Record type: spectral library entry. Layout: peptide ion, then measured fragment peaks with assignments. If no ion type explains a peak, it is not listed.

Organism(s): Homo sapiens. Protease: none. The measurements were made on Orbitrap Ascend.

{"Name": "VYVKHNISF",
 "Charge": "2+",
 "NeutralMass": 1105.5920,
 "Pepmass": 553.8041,
 "masses": [110.071, 120.081, 136.076, 166.086, 235.144, 253.118, 263.139, 371.203, 504.268, 609.347, 617.300, 741.398, 745.399, 826.493, 844.466, 854.492, 941.521, 1007.533, 1106.602],
 "heights": [10, 20, 17, 16, 25, 14, 8, 6, 7, 5, 4, 6, 8, 25, 23, 13, 13, 4, 100],
 "label": ["Imm-H", "Imm-F", "Imm-Y", "y1+", "a2+", "y2+", "b2+", "b6++", "y8++", "b5-H2O+", "y5+", "b6+", "y6+", "a7+", "y7+", "b7+", "b8+", "y8+", "precursor+"]}
Reliability: 0.99